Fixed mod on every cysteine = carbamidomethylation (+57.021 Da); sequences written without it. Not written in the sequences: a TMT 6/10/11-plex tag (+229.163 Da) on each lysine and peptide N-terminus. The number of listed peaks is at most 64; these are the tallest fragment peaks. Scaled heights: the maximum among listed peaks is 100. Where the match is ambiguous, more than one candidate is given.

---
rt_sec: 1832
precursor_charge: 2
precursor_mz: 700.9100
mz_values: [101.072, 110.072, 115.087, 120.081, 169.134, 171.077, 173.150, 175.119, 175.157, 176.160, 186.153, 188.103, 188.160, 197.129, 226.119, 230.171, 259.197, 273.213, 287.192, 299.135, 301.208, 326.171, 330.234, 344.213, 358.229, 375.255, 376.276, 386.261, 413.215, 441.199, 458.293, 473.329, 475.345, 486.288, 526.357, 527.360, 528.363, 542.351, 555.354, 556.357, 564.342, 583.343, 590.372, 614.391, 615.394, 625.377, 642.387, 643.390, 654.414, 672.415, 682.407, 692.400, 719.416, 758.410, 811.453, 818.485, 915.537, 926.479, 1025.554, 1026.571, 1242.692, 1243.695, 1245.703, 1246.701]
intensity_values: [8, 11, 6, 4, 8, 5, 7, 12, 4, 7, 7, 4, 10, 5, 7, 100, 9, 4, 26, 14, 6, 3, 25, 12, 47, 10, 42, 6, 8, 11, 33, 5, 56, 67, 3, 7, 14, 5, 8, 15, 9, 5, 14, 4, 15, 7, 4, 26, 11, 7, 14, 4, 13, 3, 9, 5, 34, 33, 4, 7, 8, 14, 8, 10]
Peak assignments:
- 376.276: y1
- 475.345: y2
- 590.372: y3
- 719.416: y4
- 818.485: y5
- 915.537: y6
- 287.192: b1
- 358.229: b2
- 486.288: b3
- 583.343: b4
- 682.407: b5
- 811.453: b6
- 926.479: b7
- 1025.554: b8
- 1026.571: y7-NH3
- 259.197: a1
- 330.234: a2
- 458.293: a3
- 654.414: a5
- 692.400: prec-NH3++
- 169.134: int(PV-CO)
- 197.129: int(PV)
- 226.119: int(QP)
- 326.171: int(PVE)
- 441.199: int(PVED)
- 101.072: immonium Q
- 230.171: whole tag
Proposed sequence: GAQPVEDVK [0.90]
PTMs: only the fixed ones
Mass error: -1.6 ppm
Share of listed intensity explained: 66%
Source protein: Rab9 effector protein with kelch motifs (Rabepk, Q8VCH5)
Position in protein: 169-177
Protein's organism: Mus musculus

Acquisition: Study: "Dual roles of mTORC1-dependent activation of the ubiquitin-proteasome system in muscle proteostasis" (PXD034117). Sample organism: Mus musculus. Conditions of this sample: material: skeletal muscle. The protein sample was treated with trypsin for digestion. Data were collected on Q Exactive HF.